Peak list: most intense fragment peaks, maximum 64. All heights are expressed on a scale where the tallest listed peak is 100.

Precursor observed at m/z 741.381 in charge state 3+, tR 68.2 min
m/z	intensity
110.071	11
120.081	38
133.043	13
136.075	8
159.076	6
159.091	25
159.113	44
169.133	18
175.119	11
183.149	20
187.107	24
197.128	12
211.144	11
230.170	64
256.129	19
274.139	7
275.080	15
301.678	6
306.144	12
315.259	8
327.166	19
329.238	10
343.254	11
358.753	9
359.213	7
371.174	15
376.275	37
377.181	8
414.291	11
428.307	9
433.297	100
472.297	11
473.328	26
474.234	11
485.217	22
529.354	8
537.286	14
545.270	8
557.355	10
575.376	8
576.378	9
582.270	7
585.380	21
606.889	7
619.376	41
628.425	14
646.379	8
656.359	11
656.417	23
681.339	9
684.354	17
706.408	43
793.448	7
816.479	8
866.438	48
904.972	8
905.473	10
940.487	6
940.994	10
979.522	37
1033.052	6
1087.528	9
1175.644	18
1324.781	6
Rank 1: SVSAFAPIC(+57.02)NPVLC(+57.02)SWGK(+229.16), secure
Elemental formula: C97[13C]4H157N24[15N]O27S2; Intensity explained: 68%; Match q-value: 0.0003; From protein: S-formylglutathione hydrolase (Esd, Q9R0P3); Protein positions: 168-185; Species: Mus musculus; Order not fixed by the main ion series: S1-V2, A4-N10, P11-V12
Assigned peaks:
* 120.081 = imm. F
* 133.043 = imm. C(cam)
* 159.076 = int(SA)
* 159.091 = imm. W
* 159.113 = a2
* 169.133 = int(PV-CO)
* 183.149 = int(PI-CO)
* 187.107 = b2
* 197.128 = int(PV)
* 211.144 = int(PI)
* 230.170 = cleaved tag
* 256.129 = b3-H2O
* 274.139 = b3
* 275.080 = int(C(+57.02)N)
* 301.678 = y3-NH3^2
* 306.144 = int(SAF)
* 327.166 = b4-H2O
* 371.174 = int(PIC(+57.02))
* 376.275 = y1
* 377.181 = int(SAFA)
* 433.297 = y2
* 474.234 = b5-H2O
* 485.217 = int(PIC(+57.02)N)
* 545.270 = b6-H2O
* 582.270 = int(PIC(+57.02)NP)
* 619.376 = y3
* 681.339 = int(PIC(+57.02)NPV)
* 706.408 = y4
* 866.438 = y5
* 979.522 = y6
* 1175.644 = y8

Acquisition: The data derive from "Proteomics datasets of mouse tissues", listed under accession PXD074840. The sample comes from Mus musculus. Experimental condition: strain: C57BL/6N; sex: male and female mixed in TMT set. Digestion of the proteins employed trypsin. The spectra come from Orbitrap Exploris 240, and fragmentation was by HCD.